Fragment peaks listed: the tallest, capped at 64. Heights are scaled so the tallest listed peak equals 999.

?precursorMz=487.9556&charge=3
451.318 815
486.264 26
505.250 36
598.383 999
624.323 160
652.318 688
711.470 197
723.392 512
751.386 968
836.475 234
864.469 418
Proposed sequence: SRGFGFVLFK[TMTpro]
Confidence: near certain, 99%
Chemical formula: C65[13C]7H109N15[15N]2O15; Monoisotopic mass: 1460.8465 Da; Share of listed intensity explained: 99%; Bonds covered: 5 of 9
Fragment ions: 451.32: y1, 505.25: b5, 598.38: y2, 624.32: a6, 652.32: b6, 711.47: y3, 723.39: a7, 751.39: b7, 836.48: a8, 864.47: b8

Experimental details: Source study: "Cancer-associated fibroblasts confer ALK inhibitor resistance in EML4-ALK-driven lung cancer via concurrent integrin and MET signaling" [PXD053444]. The sample comes from Homo sapiens. The study asks how cancer-associated fibroblasts make EML4-ALK-driven non-small cell lung cancer cells resistant to ALK kinase inhibitors. Cell-type-specific labelling with amino acid precursors (CTAP) was combined with TMTpro 16-plex expression proteomics to compare cancer cells in monoculture and in coculture with fibroblasts, treated with vehicle (DMSO) or an ALK inhibitor, with 4 replicates each. All runs here are high-pH fractions of one multiplexed pool. Sample details: run type: fraction series; extract: whole proteome (no phospho-enrichment); tmt channels: vehicle (DMSO) or ALK inhibitor (AL1), monoculture or coculture with fibroblasts, 4 replicates each; fraction: 05. The proteins were cleaved with trypsin. The data come from Q Exactive.